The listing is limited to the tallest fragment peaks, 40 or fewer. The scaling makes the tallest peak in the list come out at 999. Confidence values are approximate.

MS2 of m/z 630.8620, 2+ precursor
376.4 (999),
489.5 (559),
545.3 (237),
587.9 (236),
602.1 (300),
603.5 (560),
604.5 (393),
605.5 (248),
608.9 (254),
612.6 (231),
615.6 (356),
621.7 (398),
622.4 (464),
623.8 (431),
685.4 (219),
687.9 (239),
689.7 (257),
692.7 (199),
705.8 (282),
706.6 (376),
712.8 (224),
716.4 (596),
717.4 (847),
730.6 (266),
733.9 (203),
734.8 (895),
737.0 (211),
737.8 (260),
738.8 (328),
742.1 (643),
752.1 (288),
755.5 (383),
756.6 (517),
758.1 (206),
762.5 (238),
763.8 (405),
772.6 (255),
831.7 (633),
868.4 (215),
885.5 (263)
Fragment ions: 376.4: y1 | 489.5: y2 | 603.5: y3 | 716.4: y4 | 831.7: y5 | 545.3: b5 | 885.5: b8 | 868.4: b8-NH3 | 621.7: precursor-H2O++
Sequence: MNALDLNLK[+229.1629] (very high)
Chemical formula: C52[13C]4H98N13[15N]O16S
Monoisotopic mass: 1259.7110 Da
Matched intensity: 30%
Cleavages seen: 5 of 8
Taxon: Mus musculus
Neutral mass: 1259.709 Da

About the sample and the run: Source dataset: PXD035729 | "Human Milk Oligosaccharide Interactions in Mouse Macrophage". Sample from Mus musculus. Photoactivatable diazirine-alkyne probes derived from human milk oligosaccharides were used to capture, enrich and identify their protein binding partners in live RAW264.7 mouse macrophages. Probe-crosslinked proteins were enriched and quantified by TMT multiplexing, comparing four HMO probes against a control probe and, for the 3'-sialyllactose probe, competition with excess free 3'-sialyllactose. Sample details: strain: RAW 264.7; material: macrophage cells; extract: streptavidin enrichment of probe-crosslinked proteins. The digestion used trypsin. The technique used to fragment the peptides was CID. Fragment m/z values are accurate only to about 0.5.